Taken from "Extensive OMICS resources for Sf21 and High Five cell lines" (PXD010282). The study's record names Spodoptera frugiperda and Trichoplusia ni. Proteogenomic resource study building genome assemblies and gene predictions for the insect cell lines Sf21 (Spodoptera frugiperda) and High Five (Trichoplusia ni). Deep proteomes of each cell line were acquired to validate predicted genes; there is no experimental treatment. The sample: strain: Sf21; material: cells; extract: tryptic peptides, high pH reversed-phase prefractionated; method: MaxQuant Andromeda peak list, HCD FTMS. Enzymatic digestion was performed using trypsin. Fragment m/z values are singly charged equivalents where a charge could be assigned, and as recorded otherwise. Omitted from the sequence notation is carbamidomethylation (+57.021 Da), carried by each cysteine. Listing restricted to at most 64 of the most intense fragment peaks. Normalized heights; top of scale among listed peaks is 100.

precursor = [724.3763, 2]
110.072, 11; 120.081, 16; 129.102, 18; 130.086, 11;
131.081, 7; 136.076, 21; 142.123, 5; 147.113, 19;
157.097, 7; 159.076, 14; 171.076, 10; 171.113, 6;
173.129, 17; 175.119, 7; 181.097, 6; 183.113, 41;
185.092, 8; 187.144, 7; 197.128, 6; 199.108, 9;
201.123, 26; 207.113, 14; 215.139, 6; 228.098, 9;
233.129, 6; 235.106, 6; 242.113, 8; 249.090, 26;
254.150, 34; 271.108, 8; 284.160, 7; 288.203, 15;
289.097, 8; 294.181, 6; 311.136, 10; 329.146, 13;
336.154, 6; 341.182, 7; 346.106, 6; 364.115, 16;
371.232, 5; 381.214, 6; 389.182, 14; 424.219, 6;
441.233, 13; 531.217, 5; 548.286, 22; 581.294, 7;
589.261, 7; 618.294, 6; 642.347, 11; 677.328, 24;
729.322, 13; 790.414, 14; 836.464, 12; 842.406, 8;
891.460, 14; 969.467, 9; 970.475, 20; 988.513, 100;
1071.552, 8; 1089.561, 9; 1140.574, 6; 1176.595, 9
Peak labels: y1 +K (147.113) | y4 +CQI (548.286) | y5 +E (677.328) | y6 +I (790.414) | y7 +T (891.460) | y8 +P (988.513) | y9 +T (1089.561) | y10 +S (1176.595) | b2 +LS (201.123) | y1-H2O (129.102) | y1-NH3 (130.086) | y3-NH3 (371.232) | y9-H2O (1071.552) | b2-H2O (183.113) | b3-H2O (254.150) | b4-H2O (341.182) | a2 (173.129) | internal-SA-CO (131.081) | internal-SA (159.076) | internal-TP-CO (171.113) | internal-TP-H2O (181.097) | internal-TI-CO (187.144) | internal-TI-H2O (197.128) | internal-TP (199.108) | internal-TI (215.139) | internal-CQ (289.097) | internal-PTIE (441.233) | internal-PTIECQ (729.322)
Proposed peptide: LSASTPTIECQIK
Reliability: 0.99
Mods: only the fixed ones
Elemental formula: C61H106N16O22S
Theoretical neutral mass: 1446.7388 Da
Bonds covered: 9 of 12
From protein: Uncharacterized protein LOC118270667 (LOC118270667, A0A9R0EWV4)
Protein positions: 412-424
Organism: Spodoptera frugiperda
Neutral mass: 1446.738 Da
Residues whose order the peaks leave open: L1-S2, C10-I12